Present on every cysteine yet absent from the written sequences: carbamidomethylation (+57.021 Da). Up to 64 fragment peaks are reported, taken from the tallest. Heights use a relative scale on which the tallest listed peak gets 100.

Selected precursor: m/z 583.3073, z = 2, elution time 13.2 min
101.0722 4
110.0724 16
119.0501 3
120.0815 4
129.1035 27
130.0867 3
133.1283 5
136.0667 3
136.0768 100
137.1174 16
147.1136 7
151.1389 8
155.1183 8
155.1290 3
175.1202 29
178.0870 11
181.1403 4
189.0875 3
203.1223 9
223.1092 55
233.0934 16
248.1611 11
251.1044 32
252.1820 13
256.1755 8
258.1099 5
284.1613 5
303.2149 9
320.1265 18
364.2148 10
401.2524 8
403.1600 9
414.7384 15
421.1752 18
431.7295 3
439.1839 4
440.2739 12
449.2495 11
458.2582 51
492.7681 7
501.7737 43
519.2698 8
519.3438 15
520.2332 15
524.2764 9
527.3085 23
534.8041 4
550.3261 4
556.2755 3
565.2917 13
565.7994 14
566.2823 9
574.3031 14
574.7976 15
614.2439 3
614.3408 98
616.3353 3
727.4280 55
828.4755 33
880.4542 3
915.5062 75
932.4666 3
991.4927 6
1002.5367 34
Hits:
#1 YSSTLSSHKR | near certain, 99%
Calculated monoisotopic mass: 1164.5887 Da; Precursor mass error: +9.7 ppm; Measured neutral mass: 1164.600 Da; Residues the ladder does not order: none
Assigned peaks:
110.0724,imm(H)
136.0768,imm(Y)
175.1202,y1
189.0875,internal-ST
223.1092,a2
233.0934,b2-H2O
251.1044,b2
303.2149,y2
320.1265,b3-H2O
364.2148,y6(2+)
414.7384,y7(2+)
421.1752,b4-H2O
439.1839,b4
440.2739,y3
449.2495,y8-H2O(2+)
458.2582,y8(2+)
492.7681,y9-H2O(2+)
501.7737,y9(2+)
527.3085,y4
574.3031,precursor-H2O(2+)
574.7976,precursor-NH3(2+)
614.3408,y5
727.4280,y6
828.4755,y7
915.5062,y8
991.4927,b9
1002.5367,y9

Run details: Taxon: Homo sapiens. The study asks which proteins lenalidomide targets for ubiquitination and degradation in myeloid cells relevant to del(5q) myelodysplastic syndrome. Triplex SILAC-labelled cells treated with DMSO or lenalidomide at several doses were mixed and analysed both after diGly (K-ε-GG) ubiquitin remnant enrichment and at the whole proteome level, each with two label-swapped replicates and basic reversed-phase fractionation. Sample conditions: extract: whole proteome; method: triplex SILAC (light/medium/heavy), basic reversed-phase fractionation, Q Exactive; silac mix: light DMSO, medium lenalidomide 1 uM, heavy lenalidomide 10 uM; fraction: 17. The enzyme used for digestion was trypsin. Fragmentation was carried out by HCD.